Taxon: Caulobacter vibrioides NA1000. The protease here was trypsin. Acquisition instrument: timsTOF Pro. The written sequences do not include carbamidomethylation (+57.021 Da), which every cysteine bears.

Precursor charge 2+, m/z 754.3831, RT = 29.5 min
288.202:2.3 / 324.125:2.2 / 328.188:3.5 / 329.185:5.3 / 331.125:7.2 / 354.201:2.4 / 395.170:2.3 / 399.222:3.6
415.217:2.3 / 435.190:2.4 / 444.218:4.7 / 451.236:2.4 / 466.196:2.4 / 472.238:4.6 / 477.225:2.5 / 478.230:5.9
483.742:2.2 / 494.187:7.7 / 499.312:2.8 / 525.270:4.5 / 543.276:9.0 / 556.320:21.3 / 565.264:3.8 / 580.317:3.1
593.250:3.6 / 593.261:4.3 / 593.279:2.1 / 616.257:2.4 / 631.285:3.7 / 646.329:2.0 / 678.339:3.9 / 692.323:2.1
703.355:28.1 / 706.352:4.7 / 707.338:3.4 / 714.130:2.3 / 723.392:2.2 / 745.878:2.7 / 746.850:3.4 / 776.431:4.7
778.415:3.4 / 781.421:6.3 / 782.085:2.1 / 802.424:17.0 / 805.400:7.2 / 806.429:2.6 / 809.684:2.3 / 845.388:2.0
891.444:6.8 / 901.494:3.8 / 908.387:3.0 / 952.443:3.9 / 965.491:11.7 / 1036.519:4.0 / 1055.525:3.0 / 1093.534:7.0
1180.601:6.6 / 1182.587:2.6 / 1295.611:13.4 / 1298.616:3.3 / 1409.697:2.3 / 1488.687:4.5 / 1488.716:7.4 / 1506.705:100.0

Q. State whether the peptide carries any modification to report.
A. The answer is yes: oxidation on M9.

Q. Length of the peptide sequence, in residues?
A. It has 14 residues.

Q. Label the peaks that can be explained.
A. 556.320 [y5]; 703.355 [y6 +M[Oxidation]]; 802.424 [y7 +V]; 965.491 [y8 +Y]; 1036.519 [y9 +A]; 1093.534 [y10 +G]; 1180.601 [y11 +S]; 1295.611 [y12 +D]; 328.188 [b3 +VLD]; 415.217 [b4 +S]; 472.238 [b5 +G]; 543.276 [b6 +A]; 706.352 [b7 +Y]; 805.400 [b8 +V]; 952.443 [b9 +M[Oxidation]]; 901.494 [y8-CH4SO]; 525.270 [b6-H2O]; 745.878 [precursor-NH3++]; 331.125 [int DSGA]

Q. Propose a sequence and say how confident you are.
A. VLDSGAYVM[Oxidation]GPQVR [99%]

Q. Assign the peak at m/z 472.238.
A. m/z 472.238 = b5; the first 5 residues (VLDSG), charge 1+.

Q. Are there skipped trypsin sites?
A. None were missed.

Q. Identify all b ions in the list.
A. b3, b4, b5, b6, b7, b8 and b9.